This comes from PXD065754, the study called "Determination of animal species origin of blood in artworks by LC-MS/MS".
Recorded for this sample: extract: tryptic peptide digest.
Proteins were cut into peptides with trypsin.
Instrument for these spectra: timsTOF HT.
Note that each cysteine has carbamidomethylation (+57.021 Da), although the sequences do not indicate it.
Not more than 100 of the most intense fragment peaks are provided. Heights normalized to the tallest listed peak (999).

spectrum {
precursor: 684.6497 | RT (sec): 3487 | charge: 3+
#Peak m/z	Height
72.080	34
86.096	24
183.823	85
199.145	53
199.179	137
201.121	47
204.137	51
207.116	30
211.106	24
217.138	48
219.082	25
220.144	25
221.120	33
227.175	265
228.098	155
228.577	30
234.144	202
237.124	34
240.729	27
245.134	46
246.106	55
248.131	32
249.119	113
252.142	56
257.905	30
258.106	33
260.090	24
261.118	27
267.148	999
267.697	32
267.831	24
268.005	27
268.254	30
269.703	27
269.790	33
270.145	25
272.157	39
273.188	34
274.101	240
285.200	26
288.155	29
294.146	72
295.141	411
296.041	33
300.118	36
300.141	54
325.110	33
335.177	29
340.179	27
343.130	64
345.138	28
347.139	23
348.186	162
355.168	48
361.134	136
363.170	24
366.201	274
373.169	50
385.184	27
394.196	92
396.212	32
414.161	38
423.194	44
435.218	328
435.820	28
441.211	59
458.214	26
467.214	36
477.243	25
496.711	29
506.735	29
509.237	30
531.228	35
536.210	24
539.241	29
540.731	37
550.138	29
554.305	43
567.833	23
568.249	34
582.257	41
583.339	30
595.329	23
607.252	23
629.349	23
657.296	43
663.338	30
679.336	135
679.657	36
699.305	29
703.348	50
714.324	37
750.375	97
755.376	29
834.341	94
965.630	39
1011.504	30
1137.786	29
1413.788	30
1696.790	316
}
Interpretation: FFQSFGDLSSADAIMSNSK
Certainty: secure
Close rivals: n/a
Modified residues: none
Molecular formula: C90H134N22O31S
Monoisotopic mass: 2050.9306 Da
Error: -1.6 ppm
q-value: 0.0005
Species: Felis catus
Observed mass: 2050.927 Da
Order taken from the database: S4-F5, D7-D12, I14-M15, S18-K19
Fragment matches:
m/z 234.144: y2
m/z 348.186: y3
m/z 435.218: y4
m/z 679.336: y6
m/z 340.179: y6++
m/z 750.375: y7
m/z 295.141: b2
m/z 423.194: b3
m/z 657.296: b5
m/z 714.324: b6
m/z 267.148: a2
m/z 228.098: internal SSA-H2O
m/z 246.106: internal SSA
m/z 258.106: internal ADA
m/z 270.145: internal LSS-H2O
m/z 274.101: internal SAD
m/z 288.155: internal LSS
m/z 345.138: internal SADA
m/z 361.134: internal SSAD
m/z 373.169: internal GDLS
m/z 86.096: immonium L/I